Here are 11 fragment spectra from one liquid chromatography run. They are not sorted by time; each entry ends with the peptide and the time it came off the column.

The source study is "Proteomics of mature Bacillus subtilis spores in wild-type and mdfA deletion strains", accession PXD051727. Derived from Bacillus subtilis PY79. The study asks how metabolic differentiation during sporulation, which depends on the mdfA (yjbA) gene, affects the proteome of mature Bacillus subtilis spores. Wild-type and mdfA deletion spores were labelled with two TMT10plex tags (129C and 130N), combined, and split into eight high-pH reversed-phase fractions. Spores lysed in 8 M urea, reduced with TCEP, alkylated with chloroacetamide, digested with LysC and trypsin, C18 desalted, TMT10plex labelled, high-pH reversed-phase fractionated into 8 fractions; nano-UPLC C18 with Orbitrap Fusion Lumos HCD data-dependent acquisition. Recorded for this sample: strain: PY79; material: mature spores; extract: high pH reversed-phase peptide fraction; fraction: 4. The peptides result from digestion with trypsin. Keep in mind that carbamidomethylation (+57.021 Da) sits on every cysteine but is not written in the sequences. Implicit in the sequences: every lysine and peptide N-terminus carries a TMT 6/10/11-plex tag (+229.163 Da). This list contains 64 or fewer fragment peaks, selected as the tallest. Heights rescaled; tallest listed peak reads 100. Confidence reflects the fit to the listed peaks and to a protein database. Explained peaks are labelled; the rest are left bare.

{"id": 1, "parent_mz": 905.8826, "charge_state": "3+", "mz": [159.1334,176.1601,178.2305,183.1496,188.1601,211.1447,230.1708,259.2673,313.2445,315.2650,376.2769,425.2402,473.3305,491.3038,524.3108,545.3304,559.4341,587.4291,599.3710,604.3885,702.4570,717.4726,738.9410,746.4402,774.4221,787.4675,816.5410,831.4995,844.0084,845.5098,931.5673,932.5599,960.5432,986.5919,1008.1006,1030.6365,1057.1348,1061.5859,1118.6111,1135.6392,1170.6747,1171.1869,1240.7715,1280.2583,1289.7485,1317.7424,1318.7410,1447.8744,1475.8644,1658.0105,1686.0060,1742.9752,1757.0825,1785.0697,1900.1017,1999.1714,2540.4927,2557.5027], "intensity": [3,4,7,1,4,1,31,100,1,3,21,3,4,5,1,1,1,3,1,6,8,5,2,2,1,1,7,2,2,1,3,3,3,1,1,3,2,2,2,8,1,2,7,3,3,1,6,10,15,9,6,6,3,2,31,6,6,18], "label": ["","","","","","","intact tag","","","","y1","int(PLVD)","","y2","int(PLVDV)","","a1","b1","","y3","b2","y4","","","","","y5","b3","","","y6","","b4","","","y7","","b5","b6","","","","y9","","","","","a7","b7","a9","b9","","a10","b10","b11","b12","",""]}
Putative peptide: KDEETGKPLVDVILDK
Est. probability: 0.99
Alternatives: nothing close
Eluted at 76.0 min

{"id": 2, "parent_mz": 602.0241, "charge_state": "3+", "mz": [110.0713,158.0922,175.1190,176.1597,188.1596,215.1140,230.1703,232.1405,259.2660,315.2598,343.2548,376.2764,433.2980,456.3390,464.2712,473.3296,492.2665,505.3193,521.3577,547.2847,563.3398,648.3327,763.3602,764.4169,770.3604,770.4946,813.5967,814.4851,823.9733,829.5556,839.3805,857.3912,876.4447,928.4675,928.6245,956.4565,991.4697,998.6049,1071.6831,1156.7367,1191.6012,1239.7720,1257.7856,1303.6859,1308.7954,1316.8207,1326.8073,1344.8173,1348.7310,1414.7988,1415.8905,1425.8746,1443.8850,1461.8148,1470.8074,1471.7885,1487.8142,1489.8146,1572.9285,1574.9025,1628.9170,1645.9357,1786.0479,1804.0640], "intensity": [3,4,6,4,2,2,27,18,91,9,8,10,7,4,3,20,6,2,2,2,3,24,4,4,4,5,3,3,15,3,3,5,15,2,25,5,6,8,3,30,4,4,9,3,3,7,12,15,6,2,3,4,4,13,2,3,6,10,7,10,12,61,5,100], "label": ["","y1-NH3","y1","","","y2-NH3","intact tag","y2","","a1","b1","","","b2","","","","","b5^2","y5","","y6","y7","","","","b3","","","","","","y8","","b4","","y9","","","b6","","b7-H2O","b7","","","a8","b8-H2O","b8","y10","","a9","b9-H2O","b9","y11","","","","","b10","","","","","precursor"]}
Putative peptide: IIKDLDTSVEGR
Est. probability: 0.99
Alternatives: nothing close
Eluted at 57.1 min

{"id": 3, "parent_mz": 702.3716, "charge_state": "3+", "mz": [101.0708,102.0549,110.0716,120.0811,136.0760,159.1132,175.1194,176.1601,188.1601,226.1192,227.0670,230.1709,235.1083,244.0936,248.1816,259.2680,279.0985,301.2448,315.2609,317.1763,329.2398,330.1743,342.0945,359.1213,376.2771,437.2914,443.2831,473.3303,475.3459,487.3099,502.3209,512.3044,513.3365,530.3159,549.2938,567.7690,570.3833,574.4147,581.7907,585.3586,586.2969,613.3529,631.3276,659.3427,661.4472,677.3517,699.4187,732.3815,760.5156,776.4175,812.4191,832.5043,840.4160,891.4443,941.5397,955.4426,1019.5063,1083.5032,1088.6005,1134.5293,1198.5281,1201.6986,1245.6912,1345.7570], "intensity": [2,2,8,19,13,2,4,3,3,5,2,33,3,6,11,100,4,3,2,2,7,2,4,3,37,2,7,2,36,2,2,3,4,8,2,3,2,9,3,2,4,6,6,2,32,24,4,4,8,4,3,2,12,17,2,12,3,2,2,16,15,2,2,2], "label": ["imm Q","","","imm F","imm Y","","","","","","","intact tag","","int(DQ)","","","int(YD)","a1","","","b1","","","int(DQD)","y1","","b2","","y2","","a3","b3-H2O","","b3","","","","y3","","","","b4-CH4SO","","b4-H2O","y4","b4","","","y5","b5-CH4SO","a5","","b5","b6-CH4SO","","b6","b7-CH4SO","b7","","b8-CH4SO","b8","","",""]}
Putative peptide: VNSM[Oxidation]YDQDFVSVVK
Est. probability: 0.99
Alternatives: nothing close
Eluted at 67.1 min

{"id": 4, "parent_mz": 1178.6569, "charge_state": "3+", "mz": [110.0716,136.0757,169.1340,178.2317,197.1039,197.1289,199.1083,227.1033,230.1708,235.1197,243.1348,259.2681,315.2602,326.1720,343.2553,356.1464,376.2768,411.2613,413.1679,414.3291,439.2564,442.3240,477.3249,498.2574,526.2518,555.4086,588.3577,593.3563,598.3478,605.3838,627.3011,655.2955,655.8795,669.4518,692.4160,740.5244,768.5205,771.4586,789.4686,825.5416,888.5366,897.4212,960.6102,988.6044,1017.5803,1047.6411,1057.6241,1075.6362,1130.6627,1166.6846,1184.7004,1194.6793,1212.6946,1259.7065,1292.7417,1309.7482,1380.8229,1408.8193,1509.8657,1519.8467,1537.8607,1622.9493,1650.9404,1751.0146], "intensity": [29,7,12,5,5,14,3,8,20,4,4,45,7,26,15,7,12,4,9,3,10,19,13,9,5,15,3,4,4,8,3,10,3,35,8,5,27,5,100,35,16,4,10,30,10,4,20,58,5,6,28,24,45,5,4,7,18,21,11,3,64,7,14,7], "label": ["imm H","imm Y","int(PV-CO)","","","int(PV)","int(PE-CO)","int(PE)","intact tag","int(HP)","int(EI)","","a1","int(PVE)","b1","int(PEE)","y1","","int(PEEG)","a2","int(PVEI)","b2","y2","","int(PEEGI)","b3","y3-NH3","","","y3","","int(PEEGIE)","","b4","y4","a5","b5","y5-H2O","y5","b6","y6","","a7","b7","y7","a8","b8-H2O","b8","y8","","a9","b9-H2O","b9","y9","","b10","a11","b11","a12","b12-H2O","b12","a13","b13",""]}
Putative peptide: LVLNVGYSHPVEIVPEEGIEIEVPSQTK
Est. probability: 0.99
Alternatives: nothing close
Eluted at 93.2 min

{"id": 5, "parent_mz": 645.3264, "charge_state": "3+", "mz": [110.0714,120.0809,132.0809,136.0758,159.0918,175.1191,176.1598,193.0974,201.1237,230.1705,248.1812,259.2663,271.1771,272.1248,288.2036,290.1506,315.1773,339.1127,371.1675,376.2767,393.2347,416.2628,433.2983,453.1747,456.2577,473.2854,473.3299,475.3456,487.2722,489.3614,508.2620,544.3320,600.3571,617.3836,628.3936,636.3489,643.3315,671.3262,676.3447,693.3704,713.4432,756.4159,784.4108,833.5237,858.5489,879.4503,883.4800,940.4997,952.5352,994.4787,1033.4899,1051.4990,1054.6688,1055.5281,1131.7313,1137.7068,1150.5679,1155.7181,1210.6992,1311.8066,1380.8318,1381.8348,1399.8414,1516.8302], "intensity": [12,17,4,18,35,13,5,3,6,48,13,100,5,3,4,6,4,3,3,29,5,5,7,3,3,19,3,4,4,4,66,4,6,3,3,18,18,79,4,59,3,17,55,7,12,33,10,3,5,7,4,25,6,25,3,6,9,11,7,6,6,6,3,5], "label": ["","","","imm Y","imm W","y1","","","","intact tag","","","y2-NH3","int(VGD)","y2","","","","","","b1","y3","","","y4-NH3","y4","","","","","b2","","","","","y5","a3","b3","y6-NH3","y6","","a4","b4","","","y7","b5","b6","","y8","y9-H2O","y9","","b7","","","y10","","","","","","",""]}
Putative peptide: YDYIVGDWGYGQLR
Est. probability: 0.99
Alternatives: nothing close
Eluted at 81.4 min

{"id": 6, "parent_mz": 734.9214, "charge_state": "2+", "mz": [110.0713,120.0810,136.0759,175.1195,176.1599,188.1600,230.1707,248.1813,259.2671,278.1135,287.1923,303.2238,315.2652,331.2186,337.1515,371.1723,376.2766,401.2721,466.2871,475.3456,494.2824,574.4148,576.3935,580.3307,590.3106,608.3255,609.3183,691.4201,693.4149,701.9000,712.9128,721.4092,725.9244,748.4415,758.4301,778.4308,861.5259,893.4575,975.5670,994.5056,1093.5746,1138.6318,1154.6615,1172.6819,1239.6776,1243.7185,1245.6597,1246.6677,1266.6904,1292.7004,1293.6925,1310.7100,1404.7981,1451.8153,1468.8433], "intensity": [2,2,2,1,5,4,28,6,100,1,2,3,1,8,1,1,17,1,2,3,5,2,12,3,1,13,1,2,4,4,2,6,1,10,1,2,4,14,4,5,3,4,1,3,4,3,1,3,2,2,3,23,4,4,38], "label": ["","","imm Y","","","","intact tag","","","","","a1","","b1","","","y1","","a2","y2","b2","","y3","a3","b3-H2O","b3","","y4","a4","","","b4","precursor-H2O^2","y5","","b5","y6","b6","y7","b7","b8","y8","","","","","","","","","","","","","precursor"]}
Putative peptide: TYNIGDTVK
Est. probability: 0.99
Alternatives: nothing close
Eluted at 44.9 min

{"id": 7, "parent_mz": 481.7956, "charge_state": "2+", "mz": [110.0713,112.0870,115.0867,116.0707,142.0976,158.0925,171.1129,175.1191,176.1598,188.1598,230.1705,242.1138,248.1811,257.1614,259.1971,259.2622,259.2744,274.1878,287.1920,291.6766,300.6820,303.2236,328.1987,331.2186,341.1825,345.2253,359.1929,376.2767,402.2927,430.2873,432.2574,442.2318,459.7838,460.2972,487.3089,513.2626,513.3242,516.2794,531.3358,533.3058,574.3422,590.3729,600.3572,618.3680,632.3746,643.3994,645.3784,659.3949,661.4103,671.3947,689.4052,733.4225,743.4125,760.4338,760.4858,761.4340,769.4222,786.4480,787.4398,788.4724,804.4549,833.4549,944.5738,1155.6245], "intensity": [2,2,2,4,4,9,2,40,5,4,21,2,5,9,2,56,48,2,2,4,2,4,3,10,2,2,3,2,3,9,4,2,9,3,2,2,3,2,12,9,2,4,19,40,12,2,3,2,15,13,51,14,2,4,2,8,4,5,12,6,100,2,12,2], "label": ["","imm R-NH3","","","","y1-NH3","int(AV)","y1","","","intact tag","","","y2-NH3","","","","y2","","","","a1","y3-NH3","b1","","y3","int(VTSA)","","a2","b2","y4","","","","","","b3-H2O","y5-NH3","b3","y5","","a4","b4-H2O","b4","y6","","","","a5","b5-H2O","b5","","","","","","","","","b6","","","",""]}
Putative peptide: TVTSAVR
Est. probability: 0.99
Alternatives: nothing close
Eluted at 20.2 min

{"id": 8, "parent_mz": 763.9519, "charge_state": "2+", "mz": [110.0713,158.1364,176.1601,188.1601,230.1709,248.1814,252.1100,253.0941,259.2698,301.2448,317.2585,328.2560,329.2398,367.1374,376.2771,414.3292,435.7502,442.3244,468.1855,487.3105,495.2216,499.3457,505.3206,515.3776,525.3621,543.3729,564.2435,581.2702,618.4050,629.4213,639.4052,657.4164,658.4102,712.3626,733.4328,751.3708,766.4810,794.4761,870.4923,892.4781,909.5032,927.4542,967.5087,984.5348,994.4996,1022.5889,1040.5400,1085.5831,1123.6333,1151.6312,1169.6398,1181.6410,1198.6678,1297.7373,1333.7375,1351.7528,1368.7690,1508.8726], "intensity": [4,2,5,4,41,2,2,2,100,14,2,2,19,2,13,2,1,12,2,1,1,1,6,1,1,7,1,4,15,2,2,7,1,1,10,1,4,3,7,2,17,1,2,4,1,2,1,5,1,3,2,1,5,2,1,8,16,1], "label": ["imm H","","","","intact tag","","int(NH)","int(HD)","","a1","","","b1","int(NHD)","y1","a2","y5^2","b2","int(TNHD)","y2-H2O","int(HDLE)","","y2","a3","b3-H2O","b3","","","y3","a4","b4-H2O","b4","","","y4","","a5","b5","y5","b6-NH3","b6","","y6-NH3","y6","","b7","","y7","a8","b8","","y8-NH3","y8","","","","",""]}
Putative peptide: VLTNHDLEK
Est. probability: 0.99
Alternatives: nothing close
Eluted at 40.0 min

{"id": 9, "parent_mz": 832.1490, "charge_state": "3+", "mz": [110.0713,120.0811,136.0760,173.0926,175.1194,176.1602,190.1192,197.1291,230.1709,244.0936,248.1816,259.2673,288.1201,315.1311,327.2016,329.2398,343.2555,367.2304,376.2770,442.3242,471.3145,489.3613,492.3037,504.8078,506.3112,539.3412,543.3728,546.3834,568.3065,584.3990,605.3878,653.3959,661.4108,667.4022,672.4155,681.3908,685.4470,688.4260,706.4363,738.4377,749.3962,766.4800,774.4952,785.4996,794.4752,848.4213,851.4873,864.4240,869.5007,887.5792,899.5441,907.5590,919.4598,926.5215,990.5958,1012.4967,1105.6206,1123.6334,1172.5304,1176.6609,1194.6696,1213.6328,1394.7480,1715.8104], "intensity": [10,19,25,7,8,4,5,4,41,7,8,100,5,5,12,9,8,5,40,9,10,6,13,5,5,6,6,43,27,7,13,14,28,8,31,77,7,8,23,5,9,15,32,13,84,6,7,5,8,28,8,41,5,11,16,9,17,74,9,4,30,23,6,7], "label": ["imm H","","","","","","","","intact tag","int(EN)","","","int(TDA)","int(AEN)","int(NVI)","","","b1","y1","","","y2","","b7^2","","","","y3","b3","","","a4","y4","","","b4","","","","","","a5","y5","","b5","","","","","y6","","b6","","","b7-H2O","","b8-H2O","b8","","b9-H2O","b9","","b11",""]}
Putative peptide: HSNIILTDAAENVIIDGLK
Est. probability: 0.99
Alternatives: nothing close
Eluted at 89.5 min

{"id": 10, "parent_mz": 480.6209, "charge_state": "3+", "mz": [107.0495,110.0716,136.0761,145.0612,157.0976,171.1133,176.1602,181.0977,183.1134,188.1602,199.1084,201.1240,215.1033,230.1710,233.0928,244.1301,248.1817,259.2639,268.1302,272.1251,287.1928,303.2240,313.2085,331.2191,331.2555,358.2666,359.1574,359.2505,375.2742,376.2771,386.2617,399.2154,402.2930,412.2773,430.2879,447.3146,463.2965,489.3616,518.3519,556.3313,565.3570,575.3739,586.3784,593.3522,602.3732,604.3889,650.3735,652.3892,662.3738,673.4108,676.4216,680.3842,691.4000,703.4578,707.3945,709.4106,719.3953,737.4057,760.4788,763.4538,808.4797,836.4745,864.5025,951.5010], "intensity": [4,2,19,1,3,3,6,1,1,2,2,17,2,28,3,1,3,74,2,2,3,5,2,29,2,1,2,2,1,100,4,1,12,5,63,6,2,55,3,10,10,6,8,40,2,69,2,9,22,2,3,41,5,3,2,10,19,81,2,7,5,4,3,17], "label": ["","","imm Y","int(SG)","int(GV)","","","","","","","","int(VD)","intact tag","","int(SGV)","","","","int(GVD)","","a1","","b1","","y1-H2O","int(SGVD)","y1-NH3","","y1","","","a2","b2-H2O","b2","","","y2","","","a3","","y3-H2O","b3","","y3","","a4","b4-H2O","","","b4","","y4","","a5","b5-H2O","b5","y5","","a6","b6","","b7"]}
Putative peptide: TVYSGVDLK
Est. probability: 0.99
Alternatives: nothing close
Eluted at 51.8 min

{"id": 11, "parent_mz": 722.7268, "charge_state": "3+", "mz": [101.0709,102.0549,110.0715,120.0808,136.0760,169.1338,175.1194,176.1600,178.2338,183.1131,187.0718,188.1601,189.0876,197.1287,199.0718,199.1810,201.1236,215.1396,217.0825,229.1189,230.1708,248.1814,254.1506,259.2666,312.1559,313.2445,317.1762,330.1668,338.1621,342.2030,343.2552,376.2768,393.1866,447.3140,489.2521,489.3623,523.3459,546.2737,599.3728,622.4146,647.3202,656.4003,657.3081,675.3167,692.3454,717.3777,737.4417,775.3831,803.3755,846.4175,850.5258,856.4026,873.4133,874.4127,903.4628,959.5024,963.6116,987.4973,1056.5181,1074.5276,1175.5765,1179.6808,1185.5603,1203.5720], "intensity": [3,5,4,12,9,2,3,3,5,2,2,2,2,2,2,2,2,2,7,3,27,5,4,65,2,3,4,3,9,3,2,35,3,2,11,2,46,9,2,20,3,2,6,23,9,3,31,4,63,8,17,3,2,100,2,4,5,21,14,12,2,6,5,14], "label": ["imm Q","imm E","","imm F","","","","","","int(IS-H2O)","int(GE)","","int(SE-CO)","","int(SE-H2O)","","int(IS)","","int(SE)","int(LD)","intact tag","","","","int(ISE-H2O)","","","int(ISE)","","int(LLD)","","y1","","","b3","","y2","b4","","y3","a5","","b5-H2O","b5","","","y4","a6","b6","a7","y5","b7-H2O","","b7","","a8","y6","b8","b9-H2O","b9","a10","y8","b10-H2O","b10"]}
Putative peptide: SGDGEQAISELLDVFK
Est. probability: 0.99
Alternatives: nothing close
Eluted at 111.7 min